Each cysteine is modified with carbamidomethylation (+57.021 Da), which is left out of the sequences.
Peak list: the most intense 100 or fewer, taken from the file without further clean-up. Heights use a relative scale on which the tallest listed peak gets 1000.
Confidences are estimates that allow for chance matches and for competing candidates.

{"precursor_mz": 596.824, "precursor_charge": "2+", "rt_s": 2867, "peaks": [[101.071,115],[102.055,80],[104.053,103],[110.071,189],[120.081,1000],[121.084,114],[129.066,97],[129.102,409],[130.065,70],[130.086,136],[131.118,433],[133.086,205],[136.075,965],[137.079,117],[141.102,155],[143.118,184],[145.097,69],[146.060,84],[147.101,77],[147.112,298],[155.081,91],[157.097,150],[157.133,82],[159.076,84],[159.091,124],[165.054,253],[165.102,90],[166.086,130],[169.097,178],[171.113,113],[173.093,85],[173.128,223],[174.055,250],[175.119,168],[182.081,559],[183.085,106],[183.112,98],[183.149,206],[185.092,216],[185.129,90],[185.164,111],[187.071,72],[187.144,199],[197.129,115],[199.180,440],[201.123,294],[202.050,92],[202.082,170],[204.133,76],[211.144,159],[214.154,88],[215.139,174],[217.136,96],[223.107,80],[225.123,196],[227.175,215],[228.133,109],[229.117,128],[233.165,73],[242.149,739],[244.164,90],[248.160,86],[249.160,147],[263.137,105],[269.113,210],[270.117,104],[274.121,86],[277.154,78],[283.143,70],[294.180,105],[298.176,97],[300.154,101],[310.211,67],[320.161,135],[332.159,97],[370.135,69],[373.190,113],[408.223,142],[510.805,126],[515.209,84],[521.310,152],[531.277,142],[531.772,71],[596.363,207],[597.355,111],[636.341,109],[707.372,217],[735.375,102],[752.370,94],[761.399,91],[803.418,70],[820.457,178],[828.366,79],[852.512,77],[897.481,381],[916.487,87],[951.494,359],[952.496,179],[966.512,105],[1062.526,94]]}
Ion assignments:
  147.11 y1 +K
  294.18 y2 +F
  408.22 y3 +N
  521.31 y4 +L
  707.37 y6 +AD
  820.46 y7 +L
  951.49 y8 +M
  242.15 b2 +IQ
  373.19 b3 +M
  129.10 y1-18
  130.09 y1-17
  277.15 y2-17
  1062.53 y9-17
  531.28 y9-18(2+)
  531.77 y9-17(2+)
  225.12 b2-17
  214.15 a2
  300.15 int LAD
  101.07 Imm-Q
  104.05 Imm-M
  120.08 Imm-F
  121.08 Imm-F iso1
  952.50 y8 iso1
Possible sequences:
#1 IQMLADLNFK - very strong
Mods: none
Chemical formula: C54H89N13O15S
Intensity explained: 30%
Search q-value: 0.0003
Measured neutral mass: 1191.633 Da

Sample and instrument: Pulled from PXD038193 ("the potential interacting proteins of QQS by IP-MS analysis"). Species sampled: Arabidopsis thaliana. The sample: material: anthers; time: flower stage 12-15; genotype: QQS overexpression (35S:QQS-Flag); extract: anti-FLAG immunoprecipitation. Protease: trypsin. Mass spectrometer: LTQ. Fragmentation method: HCD.